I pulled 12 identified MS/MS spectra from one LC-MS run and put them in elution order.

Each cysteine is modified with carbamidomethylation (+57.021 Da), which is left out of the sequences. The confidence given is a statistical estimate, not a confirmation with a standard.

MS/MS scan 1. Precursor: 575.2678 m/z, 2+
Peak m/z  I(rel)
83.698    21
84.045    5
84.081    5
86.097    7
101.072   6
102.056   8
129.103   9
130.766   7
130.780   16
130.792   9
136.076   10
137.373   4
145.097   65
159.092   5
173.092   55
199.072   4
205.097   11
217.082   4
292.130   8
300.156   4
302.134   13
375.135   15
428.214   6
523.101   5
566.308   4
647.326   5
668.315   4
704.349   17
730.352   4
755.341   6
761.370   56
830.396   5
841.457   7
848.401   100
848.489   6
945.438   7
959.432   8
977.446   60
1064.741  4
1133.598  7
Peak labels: y8 at 848.40; a2 at 145.10; y9 at 977.45; y7 at 761.37; b2 at 173.09; y6 at 704.35; b3 at 302.13; y1 at 205.10; y2 at 292.13; y9-H2O at 959.43; immonium E at 102.06; b10 at 945.44; immonium Q at 101.07; immonium W at 159.09; y5 at 647.33; y8-H2O at 830.40; immonium E-H2O at 84.05; int ES-H2O at 199.07; int ES at 217.08; b8 at 730.35
Interpretation: TAESGGARQSW
ID confidence: 99%
Chemical formula: C47H72N16O18
Precursor mass error: -0.0 ppm
Protein: Arf-GAP with Rho-GAP domain, ANK repeat and PH domain-containing protein 3 (ARAP3, Q8WWN8)
Species: Homo sapiens
Residues the ladder does not order: T1-A2, A7-R8

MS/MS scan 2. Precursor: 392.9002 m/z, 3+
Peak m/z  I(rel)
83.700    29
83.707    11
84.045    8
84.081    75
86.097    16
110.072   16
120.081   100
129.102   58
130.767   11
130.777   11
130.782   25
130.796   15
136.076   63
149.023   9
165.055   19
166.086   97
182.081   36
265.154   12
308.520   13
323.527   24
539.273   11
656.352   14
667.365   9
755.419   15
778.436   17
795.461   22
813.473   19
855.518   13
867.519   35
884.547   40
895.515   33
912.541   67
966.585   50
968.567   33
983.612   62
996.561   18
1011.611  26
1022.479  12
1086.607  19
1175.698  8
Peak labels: immonium F at 120.08; y1 at 166.09; immonium K-NH3 at 84.08; b8 at 912.54; a9 at 983.61; b2²⁺ at 129.10; a8 at 884.55; b8-NH3 at 895.52; b9 at 1011.61; b7-H2O at 795.46; b7 at 813.47; immonium H at 110.07; y7-H2O at 755.42; y2 at 265.15
Interpretation: KKFSGKHVVF
ID confidence: 90%
Chemical formula: C57H89N15O12
Precursor mass error: -2.3 ppm
Protein: Small ribosomal subunit protein eS7 (RPS7, P62081)
Species: Homo sapiens
Residues the ladder does not order: F3-H7

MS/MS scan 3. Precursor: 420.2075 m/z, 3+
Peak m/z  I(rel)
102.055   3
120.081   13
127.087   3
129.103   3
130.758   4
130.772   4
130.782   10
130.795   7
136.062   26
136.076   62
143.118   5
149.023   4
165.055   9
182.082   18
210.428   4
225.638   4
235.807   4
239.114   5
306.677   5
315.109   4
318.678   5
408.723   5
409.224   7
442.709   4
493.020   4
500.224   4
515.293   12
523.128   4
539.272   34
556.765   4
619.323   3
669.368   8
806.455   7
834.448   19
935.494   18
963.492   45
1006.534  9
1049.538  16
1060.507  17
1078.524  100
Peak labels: immonium Y at 136.08; b7 at 963.49; b8²⁺ at 539.27; b6 at 834.45; y1 at 182.08; a7 at 935.49; b8-NH3 at 1060.51; a6 at 806.46; b6-H2O²⁺ at 408.72; b4²⁺ at 318.68; b3²⁺ at 225.64; b4-NH3 at 619.32; immonium E at 102.06
Interpretation: RHRWPTENY
ID confidence: 99%
Chemical formula: C56H79N19O15
Precursor mass error: +0.3 ppm
Residues the ladder does not order: R1-R3, P5-T6

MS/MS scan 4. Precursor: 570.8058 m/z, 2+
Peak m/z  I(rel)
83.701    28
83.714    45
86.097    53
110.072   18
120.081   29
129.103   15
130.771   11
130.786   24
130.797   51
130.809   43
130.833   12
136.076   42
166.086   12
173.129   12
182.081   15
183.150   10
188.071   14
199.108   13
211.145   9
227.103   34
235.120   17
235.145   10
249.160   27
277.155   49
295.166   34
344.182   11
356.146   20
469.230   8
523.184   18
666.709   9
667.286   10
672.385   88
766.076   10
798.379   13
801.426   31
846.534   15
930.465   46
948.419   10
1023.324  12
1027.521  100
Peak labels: y8 at 1027.52; y5 at 672.39; immonium L/I at 86.10; y7 at 930.47; y6 at 801.43; int PEE at 356.15; a2 at 183.15; b2 at 211.15; b4 at 469.23
Interpretation: LPEEPITRW
ID confidence: 99%
Chemical formula: C53H81N13O15
Precursor mass error: -0.4 ppm
Protein: Large ribosomal subunit protein bL9m (MRPL9, Q9BYD2)
Species: Homo sapiens
Residues the ladder does not order: P5-W9

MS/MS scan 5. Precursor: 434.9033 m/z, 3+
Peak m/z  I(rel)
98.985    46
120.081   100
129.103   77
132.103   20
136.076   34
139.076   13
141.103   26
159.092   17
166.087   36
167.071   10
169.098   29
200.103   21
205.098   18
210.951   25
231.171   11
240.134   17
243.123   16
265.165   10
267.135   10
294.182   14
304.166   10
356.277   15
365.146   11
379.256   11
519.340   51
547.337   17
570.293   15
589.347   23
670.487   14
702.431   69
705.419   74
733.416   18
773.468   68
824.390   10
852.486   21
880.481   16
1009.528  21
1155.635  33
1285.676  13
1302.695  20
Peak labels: immonium F at 120.08; a5 at 705.42; a4 at 519.34; y1 at 166.09; immonium Y at 136.08; b7 at 1009.53; a6 at 852.49; prec at 1302.70; b5 at 733.42; immonium W at 159.09; b4 at 547.34; b6 at 880.48; a3 at 356.28; y4 at 570.29; y2 at 294.18; b4-H2O²⁺ at 265.17
Interpretation: RKVYWFEKF
ID confidence: 98%
Chemical formula: C66H91N15O13
Precursor mass error: -3.1 ppm
Protein: Ribosome quality control complex subunit NEMF (NEMF, O60524)
Species: Homo sapiens
Residues the ladder does not order: R1-Y4

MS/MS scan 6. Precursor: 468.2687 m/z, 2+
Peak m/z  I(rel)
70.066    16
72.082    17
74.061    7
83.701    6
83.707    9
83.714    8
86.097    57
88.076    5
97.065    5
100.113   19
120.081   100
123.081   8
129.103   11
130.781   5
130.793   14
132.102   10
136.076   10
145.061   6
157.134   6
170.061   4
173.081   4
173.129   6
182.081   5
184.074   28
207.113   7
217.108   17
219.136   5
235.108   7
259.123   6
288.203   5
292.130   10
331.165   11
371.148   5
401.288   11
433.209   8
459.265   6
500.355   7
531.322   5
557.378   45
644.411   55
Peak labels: immonium F at 120.08; immonium L/I at 86.10; y6 at 644.41; y5 at 557.38; immonium V at 72.08; y3 at 401.29; y1 at 132.10; b3 at 292.13; int FS at 235.11; y4 at 500.36; int FS-CO at 207.11; prec-H2O²⁺ at 459.27; b2 at 145.06; y2 at 288.20
Interpretation: SGFSGVIRL
ID confidence: 99%
Chemical formula: C42H70N12O12
Precursor mass error: -0.8 ppm
Protein: Serine/threonine-protein kinase pim-1 (PIM1, P11309)
Species: Homo sapiens
Residues the ladder does not order: S1-G2

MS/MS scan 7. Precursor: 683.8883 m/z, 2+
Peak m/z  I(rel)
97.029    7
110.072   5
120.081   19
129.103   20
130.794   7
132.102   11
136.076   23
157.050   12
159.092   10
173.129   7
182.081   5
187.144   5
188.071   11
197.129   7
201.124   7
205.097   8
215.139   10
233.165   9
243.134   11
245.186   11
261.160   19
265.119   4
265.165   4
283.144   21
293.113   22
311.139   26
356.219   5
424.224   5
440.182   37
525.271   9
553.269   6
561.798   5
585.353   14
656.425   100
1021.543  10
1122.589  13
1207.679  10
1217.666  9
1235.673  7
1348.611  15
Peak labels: immonium Y at 136.08; b9 at 1122.59; y1 at 132.10; y2 at 245.19; a10 at 1207.68; b8 at 1021.54; b10-H2O at 1217.67; b10 at 1235.67; b9²⁺ at 561.80
Interpretation: KMYEKIDLTLL
ID confidence: 90%
Chemical formula: C63H107N13O18S
Precursor mass error: +3.1 ppm
Protein: Pre-mRNA-processing-splicing factor 8 (PRPF8, Q6P2Q9)
Species: Homo sapiens
Residues the ladder does not order: K1-L8

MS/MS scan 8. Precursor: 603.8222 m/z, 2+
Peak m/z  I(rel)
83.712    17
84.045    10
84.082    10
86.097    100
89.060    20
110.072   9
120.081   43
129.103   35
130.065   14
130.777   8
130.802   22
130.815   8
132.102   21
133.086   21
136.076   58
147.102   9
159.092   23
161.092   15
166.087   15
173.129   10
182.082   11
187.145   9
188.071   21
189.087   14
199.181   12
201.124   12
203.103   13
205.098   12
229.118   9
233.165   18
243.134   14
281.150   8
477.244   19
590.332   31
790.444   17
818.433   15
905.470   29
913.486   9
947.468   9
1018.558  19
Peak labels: immonium L/I at 86.10; y5 at 590.33; y8 at 905.47; immonium W at 159.09; y4 at 477.24; y9 at 1018.56; y7 at 790.44; a2 at 161.09; b2 at 189.09; y1 at 205.10; immonium K-NH3 at 84.08
Interpretation: TSLDSILGSKW
ID confidence: 99%
Chemical formula: C54H87N13O18
Precursor mass error: +0.5 ppm
Protein: Zinc finger SWIM domain-containing protein 1 (ZSWIM1, Q9BR11)
Species: Homo sapiens
Residues the ladder does not order: T1-S2, S5-I6, G8-K10

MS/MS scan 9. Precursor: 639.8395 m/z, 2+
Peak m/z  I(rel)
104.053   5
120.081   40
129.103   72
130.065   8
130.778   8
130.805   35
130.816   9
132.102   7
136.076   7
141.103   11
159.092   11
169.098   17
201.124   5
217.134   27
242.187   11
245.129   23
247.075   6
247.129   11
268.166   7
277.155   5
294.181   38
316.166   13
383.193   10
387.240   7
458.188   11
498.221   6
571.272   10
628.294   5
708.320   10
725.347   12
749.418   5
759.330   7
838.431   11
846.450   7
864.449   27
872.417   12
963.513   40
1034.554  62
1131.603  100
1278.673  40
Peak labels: y10 at 1131.60; y9 at 1034.55; y8 at 963.51; immonium F at 120.08; prec at 1278.67; y2 at 294.18; y7 at 864.45; a2 at 217.13; b2 at 245.13; int PA at 169.10; b3 at 316.17; b8 at 872.42; int DDNL at 458.19; int PA-CO at 141.10; int LK at 242.19; int PAVD at 383.19; int PAV at 268.17; b7 at 759.33; int PAVDD at 498.22; y2-NH3 at 277.16; y6 at 749.42
Interpretation: FPAVDDNLLKF
ID confidence: 99%
Chemical formula: C61H91N13O17
Precursor mass error: -0.9 ppm
Protein: DNA topoisomerase 2-beta (TOP2B, Q02880)
Species: Homo sapiens
Residues the ladder does not order: D6-N7, K10-F11

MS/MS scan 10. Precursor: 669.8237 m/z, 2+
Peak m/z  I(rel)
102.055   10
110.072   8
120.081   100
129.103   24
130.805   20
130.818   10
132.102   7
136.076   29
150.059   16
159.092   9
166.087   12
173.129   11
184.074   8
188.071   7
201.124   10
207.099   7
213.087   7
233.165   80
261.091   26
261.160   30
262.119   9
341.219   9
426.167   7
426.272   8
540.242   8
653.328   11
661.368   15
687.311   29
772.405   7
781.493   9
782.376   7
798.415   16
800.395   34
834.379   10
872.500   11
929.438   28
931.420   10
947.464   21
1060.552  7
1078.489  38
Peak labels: immonium F at 120.08; a2 at 233.17; y9 at 1078.49; b2 at 261.16; y2-H2O at 261.09; b8 at 947.46; y1 at 150.06; b7 at 834.38; y8 at 931.42; immonium E at 102.06; immonium H at 110.07; b9 at 1060.55
Interpretation: FLFSSDHLIEM
ID confidence: 99%
Chemical formula: C62H91N13O18S
Precursor mass error: +0.2 ppm
Protein: Unconventional myosin-Ib (MYO1B, O43795)
Species: Homo sapiens
Residues the ladder does not order: F1-L2, S4-H7

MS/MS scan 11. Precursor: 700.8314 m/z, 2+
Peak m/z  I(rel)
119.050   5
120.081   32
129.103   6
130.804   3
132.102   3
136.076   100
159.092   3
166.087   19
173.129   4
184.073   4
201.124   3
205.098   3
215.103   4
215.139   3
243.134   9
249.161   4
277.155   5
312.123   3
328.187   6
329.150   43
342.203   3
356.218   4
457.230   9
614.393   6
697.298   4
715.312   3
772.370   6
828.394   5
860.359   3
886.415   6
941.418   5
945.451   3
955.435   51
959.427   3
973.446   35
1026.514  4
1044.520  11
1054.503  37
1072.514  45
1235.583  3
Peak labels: immonium Y at 136.08; b10-H2O at 955.44; b11 at 1072.51; y2 at 329.15; b11-H2O at 1054.50; b10 at 973.45; immonium F at 120.08; y1 at 166.09; a11 at 1044.52; b7 at 772.37; b9 at 886.42; a10 at 945.45; b12 at 1235.58
Interpretation: IPFPEGMGGSVYF
ID confidence: 90%
Chemical formula: C67H93N13O18S
Precursor mass error: +0.0 ppm
Protein: Protein Hikeshi (HIKESHI, Q53FT3)
Species: Homo sapiens
Residues the ladder does not order: I1-M7

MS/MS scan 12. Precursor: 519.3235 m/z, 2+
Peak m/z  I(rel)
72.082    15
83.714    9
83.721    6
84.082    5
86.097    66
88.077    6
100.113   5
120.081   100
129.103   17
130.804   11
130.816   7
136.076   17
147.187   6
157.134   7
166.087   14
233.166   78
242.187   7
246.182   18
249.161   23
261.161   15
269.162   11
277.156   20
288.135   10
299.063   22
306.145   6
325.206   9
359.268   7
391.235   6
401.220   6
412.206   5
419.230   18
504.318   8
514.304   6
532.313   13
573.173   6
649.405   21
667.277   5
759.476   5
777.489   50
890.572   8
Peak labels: immonium F at 120.08; a2 at 233.17; immonium L/I at 86.10; y7 at 777.49; b4 at 419.23; y2 at 246.18; immonium V at 72.08; b2 at 261.16; int GTF-H2O at 288.14; y8 at 890.57; int LK at 242.19; y3 at 359.27; a4 at 391.24; int GTF at 306.15; b4-H2O at 401.22; immonium K-NH3 at 84.08; y7-H2O at 759.48
Interpretation: FLGTFILKV
ID confidence: 99%
Chemical formula: C53H84N10O11
Precursor mass error: +0.3 ppm
Protein: UDP-N-acetylglucosamine--dolichyl-phosphate N-acetylglucosaminephosphotransferase (DPAGT1, Q9H3H5)
Species: Homo sapiens
Residues the ladder does not order: G3-T4, F5-I6, K8-V9

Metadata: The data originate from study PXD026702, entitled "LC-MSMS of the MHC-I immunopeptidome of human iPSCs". Sampled organism(s): Homo sapiens. Experimental condition: strain: Fibro-iPSC; material: cells; treatment: interferon gamma; dose: 40 ng/mL; time: 72 hours; extract: MHC class I immunoprecipitation (W6/32). Digestion protocol: none (no protease). The mass spectrometer was Q Exactive HF.